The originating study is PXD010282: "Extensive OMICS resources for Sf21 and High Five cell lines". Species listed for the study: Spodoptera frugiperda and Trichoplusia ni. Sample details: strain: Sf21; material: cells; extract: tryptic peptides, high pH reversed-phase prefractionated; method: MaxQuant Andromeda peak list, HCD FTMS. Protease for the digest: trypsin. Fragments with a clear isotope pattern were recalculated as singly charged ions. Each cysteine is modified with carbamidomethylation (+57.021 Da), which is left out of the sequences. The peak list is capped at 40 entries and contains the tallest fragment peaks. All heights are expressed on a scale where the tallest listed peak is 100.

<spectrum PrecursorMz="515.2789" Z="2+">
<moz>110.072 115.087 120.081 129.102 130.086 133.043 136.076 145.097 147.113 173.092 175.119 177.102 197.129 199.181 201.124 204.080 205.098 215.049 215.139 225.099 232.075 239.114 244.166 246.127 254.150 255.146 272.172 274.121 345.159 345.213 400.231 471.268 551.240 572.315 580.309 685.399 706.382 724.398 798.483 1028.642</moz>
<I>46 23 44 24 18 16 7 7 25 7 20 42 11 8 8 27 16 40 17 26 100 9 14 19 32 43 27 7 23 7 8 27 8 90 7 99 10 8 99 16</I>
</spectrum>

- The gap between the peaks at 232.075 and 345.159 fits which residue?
  The gap amounts to 113.084; the matching residue is leucine or isoleucine (L/I) at residue mass 113.084.

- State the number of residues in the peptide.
  It contains 9 residues.

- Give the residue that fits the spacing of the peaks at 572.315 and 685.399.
  Gap: 113.084 | Match: leucine or isoleucine (L/I) | Residue mass: 113.084

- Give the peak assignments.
  * 175.119 = y1+
* 272.172 = y2+
* 400.231 = y3+
* 471.268 = y4+
* 572.315 = y5+
* 685.399 = y6+
* 798.483 = y7+
* 232.075 = b2+
* 345.159 = b3+
* 255.146 = y2-NH3+
* 204.080 = a2+
* 145.097 = internal TA-CO
* 173.092 = internal TA
* 197.129 = internal LT-H2O
* 215.139 = internal LT
* 246.127 = internal CL-CO
* 274.121 = internal CL
* 133.043 = Imm-C(cam)

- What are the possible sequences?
  * ACLLTAQPR, 99%

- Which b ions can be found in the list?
  b2 and b3.